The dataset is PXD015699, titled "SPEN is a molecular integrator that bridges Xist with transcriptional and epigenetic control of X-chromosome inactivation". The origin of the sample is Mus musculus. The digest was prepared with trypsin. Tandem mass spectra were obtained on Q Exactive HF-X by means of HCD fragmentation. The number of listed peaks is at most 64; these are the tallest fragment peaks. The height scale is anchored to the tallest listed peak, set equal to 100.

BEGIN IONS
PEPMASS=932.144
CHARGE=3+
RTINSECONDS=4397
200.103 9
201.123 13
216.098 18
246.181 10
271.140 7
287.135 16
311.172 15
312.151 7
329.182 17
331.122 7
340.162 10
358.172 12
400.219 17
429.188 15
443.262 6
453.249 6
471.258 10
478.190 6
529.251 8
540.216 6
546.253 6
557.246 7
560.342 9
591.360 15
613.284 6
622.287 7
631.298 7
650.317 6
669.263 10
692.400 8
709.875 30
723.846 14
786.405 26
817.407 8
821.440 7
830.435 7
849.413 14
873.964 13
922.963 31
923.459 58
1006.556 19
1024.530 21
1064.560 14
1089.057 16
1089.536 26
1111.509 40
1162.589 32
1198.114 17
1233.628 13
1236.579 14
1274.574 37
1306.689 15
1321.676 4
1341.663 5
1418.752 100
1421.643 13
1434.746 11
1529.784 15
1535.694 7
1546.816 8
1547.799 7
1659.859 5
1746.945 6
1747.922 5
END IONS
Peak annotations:
  1418.752 y13
  1162.589 y21(2+)
  709.875 y13(2+)
  1024.530 y19(2+)
  1006.556 y9
  216.098 internal SQ
  1198.114 y22(2+)
  329.182 b3
  400.219 b4
  287.135 internal SQA
  1089.057 y20(2+)
  311.172 b3-H2O
  1529.784 y14-NH3
  591.360 y5
  873.964 y16(2+)
  1233.628 y23(2+)
  201.123 b2
  358.172 internal SQAA
  471.258 b5
  200.103 internal QA
  692.400 y6
  1546.816 y14
  821.440 y7
  271.140 internal QAA
  830.435 y15(2+)
  312.151 b3-NH3
  1746.945 y16
  453.249 b5-H2O
  443.262 a5
  1321.676 y12
Peptide call: LSQAAFETAESLQPTDVGKETPFSLK (99%)
Mods: none
Monoisotopic mass: 2793.4073 Da
Matched intensity: 51%
Bond coverage: 15 of 25
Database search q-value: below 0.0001
Apparently also in the isolation window: ISENFYFDLNSEQMK, charge 2, m/z 932.92; its peaks: y5 622.287, y7 849.413, y9 1111.509, y10 1274.574, y11 1421.643, y12 1535.694